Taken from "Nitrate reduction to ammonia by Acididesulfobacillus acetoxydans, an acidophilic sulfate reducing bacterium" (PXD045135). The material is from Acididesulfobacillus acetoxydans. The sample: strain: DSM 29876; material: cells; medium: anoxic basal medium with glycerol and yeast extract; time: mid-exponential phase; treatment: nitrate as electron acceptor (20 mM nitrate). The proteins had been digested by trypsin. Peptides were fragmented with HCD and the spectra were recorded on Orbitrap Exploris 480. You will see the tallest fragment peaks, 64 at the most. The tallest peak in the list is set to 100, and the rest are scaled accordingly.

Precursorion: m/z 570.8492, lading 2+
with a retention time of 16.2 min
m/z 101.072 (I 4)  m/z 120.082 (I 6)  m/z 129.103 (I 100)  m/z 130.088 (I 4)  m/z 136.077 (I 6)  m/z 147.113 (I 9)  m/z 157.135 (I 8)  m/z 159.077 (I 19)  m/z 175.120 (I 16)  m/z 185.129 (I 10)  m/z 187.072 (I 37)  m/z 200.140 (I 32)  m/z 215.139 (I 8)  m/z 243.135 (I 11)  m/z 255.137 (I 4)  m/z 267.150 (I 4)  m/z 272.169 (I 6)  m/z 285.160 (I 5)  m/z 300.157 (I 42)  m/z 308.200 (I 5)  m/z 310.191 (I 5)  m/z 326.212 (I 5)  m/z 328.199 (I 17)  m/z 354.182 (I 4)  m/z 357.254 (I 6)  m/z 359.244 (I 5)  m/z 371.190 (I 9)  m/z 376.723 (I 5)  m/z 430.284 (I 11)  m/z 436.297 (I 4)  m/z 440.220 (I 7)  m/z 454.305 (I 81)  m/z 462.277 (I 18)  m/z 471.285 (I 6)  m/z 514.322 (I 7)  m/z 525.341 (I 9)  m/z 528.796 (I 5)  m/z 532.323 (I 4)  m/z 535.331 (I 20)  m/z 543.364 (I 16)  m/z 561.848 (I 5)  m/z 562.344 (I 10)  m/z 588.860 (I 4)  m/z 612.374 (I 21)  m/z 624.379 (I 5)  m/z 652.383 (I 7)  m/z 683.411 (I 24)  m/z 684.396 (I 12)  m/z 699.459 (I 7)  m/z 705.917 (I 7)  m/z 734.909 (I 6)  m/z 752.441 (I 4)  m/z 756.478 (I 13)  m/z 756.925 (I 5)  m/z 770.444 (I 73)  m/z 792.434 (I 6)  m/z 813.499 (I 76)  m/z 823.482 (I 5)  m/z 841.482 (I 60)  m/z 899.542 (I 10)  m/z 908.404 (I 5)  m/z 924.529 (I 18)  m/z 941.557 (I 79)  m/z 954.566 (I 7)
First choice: AKQGGGVLAALR, probability 99%
PTMs: none; Formula: C49H89N17O14; Cleavages seen: 9 of 11; Species: Acididesulfobacillus acetoxydans; Observed mass: 1139.684 Da
Assignments: 941.557 = y10; 813.499 = y9; 200.140 = b2; 535.331 = y11^2; 924.529 = y10-NH3; 328.199 = b3; 543.364 = y5; 175.120 = y1; 756.478 = y8; 430.284 = y4; 562.344 = precursor-NH3^2; 699.459 = y7; 471.285 = y10^2; 561.848 = precursor-H2O^2; 310.191 = b3-H2O; 359.244 = y3; 101.072 = immonium Q
Likely co-fragmented peptide: DALASASAPPIK (2+, m/z 570.82): 147.113 = y1; 187.072 = b2; 300.157 = b3; 357.254 = y3; 454.305 = y4; 525.341 = y5; 612.374 = y6; 683.411 = y7; 770.444 = y8; 841.482 = y9; 954.566 = y10